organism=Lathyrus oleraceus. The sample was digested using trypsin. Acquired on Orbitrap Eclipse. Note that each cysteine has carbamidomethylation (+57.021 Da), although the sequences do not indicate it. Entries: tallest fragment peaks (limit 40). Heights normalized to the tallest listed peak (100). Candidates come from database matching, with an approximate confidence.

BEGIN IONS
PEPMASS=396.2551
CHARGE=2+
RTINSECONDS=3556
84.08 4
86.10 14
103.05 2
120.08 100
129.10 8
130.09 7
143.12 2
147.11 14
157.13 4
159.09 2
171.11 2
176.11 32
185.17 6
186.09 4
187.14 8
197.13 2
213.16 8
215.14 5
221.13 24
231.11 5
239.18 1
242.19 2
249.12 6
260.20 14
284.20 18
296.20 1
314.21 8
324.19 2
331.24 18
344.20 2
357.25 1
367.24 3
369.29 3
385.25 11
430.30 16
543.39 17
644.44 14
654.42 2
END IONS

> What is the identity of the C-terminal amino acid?
Lysine (K).

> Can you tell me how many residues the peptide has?
The peptide is 7 residues long.

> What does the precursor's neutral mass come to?
The value is 790.496 Da, the product of (m/z − 1.00728) and 2.

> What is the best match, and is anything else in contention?
FTIVAIK
Probability: 0.99

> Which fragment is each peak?
147.11 → y_1 +K
260.20 → y_2 +I
331.24 → y_3 +A
430.30 → y_4 +V
543.39 → y_5 +I
644.44 → y_6 +T
249.12 → b_2 +FT
129.10 → y_1-H2O
130.09 → y_1-NH3
242.19 → y_2-H2O
314.21 → y_3-NH3
231.11 → b_2-H2O
344.20 → b_3-H2O
221.13 → a_2
143.12 → internal-VA-CO
171.11 → internal-VA
185.17 → internal-IV-CO
187.14 → internal-TI-CO
197.13 → internal-TI-H2O
213.16 → internal-IV
215.14 → internal-TI
284.20 → internal-IVA
385.25 → internal-TIVA
84.08 → Imm-K-NH3
86.10 → Imm-L/I
120.08 → Imm-F

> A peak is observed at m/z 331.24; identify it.
The annotation at m/z 331.24 is y_3, which stands for the last 3 residues (AIK), charge 1+.

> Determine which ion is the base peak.
The signal at m/z 120.08 corresponds to Imm-F, namely the immonium ion of phenylalanine.

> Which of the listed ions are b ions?
b2.

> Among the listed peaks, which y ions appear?
y1, y2, y3, y4, y5 and y6.